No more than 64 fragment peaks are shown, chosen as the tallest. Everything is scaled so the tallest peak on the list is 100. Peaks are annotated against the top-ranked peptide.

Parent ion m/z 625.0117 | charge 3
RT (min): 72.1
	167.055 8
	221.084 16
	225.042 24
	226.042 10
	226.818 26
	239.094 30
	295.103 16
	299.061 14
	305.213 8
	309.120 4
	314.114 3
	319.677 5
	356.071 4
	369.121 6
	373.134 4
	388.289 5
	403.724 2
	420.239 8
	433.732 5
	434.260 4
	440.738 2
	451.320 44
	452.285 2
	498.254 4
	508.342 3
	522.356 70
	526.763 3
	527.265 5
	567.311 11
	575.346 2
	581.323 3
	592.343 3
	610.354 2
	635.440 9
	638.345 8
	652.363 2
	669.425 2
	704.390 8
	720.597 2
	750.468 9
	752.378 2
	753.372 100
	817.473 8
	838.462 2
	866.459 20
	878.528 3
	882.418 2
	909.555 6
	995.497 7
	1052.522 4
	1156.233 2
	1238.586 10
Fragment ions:
753.372: b_4
522.356: y_2
451.320: y_1
866.459: b_5
567.311: b_2
1238.586: b_9
750.468: y_4
635.440: y_3
420.239: b_1
638.345: b_3
305.213: intact tag
995.497: b_6
1052.522: b_7
373.134: int EGAD
878.528: y_6
838.462: a_5
610.354: a_3
Proposed peptide: [TMTpro]-DFADIEGADIAK[TMTpro]
Est. probability: 99%
Modifications: a TMTpro tag on the N-terminus and a TMTpro tag on K12; Elemental formula: C71[13C]14H135N15[15N]4O27; Calculated monoisotopic mass: 1872.0126 Da; Share of listed intensity explained: 57%; Bond coverage: 11 of 11; Neutral mass: 1872.013 Da

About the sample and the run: enzyme=trypsin. MS instrument: Orbitrap Fusion Lumos.